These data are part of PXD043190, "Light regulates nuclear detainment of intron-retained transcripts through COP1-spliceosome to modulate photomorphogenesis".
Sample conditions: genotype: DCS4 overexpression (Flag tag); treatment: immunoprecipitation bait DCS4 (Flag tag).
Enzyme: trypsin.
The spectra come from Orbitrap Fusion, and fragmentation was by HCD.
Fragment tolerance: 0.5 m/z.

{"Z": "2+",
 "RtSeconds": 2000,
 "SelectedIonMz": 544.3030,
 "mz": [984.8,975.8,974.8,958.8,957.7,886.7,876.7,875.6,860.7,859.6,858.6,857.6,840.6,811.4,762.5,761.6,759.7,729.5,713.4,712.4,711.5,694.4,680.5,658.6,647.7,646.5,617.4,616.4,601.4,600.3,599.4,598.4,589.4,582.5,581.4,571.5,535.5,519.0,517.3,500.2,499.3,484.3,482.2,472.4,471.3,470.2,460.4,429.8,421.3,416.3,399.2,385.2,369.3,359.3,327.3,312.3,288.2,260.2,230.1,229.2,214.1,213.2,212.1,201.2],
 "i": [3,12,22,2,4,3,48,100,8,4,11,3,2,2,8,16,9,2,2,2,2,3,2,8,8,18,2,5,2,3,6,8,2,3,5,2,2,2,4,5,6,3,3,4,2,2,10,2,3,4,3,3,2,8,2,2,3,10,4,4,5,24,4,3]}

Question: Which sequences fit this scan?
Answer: IVNDGETVLK
Confidence in the match: firm, 99%

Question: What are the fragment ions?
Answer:
213.2  b2
260.2  y2
327.3  b3
359.3  y3
460.4  y4
499.3  b5
571.5  y5-H2O
646.5  y6
647.7  y6 iso1
711.5  b7-H2O
712.4  b7-NH3
729.5  b7
761.6  y7
762.5  y7 iso1
857.6  y8-H2O
858.6  y8-NH3
859.6  y8-NH3 iso1
875.6  y8
876.7  y8 iso1
957.7  y9-NH3
958.8  y9-NH3 iso1
974.8  y9
975.8  y9 iso1

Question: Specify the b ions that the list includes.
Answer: b2, b3, b5 and b7.

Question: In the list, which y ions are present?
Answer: y2, y3, y4, y6, y7, y8 and y9.

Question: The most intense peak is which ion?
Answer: The peak at m/z 875.6 is y8: the last 8 residues (NDGETVLK), charge 1+.

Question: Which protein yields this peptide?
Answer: Chaperonin 60 subunit beta 4, chloroplastic (CPN60B4, Q9C667), residues 88 to 97; it is shared, with other genes numbering 4.